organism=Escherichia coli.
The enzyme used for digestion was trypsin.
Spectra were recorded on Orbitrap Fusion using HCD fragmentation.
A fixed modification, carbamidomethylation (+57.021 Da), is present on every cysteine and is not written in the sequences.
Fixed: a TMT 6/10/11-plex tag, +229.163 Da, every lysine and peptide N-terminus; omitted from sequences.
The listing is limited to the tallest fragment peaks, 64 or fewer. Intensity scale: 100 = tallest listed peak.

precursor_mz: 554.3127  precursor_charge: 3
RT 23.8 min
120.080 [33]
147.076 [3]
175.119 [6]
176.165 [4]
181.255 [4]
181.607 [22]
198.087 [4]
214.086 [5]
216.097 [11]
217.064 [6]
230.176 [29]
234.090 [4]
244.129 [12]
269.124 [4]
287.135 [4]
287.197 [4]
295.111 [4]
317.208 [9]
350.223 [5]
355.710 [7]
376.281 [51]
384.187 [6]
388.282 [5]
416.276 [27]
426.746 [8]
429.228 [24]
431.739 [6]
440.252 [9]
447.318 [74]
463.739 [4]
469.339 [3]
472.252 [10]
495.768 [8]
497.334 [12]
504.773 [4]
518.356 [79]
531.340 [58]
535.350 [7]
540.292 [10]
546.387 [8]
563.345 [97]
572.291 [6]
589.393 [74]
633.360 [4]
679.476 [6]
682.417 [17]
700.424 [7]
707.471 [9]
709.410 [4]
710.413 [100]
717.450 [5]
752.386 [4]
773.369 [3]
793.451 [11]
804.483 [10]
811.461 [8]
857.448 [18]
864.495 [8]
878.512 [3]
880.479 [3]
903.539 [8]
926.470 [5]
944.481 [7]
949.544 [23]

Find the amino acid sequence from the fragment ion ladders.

The precursor ion (m/z 554.3127, charge 3+) has a neutral mass of 1659.916 Da.

y series read C-terminus first; origin at water plus a proton (19.018):
y1 376.281: +357.263 = K(+229.16)
y2 447.318: +71.037 = A
y3 518.356: +71.038 = A
y4 589.393: +71.037 = A
y5 717.450: +128.057 = Q
y6 804.483: +87.033 = S
Gap from the last y ion to MH+: 856.44 = an unresolved gap

b ladder from the N-terminus, baseline proton = 1.007:
b1 317.208: +316.201 = S with the terminal +229.16
b2 416.276: +99.068 = V
b3 563.345: +147.069 = F
b4 710.413: +147.068 = F
b5 857.448: +147.035 = M(+15.99)
b6 944.481: +87.033 = S

The match is the peptide SVFFM[+15.9949]SQAAAK. Its calculated mass is 1659.906 Da.

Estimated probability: 0.99
Annotated peaks:
376.281 y1 +K
447.318 y2 +A
518.356 y3 +A
589.393 y4 +A
717.450 y5 +Q
804.483 y6 +S
317.208 b1 +S
416.276 b2 +V
563.345 b3 +F
710.413 b4 +F
857.448 b5 +M[+15.9949]
944.481 b6 +S
700.424 y5-NH3
793.451 b5-CH4SO
880.479 b6-CH4SO
926.470 b6-H2O
388.282 a2
535.350 a3
682.417 a4
120.080 immonium F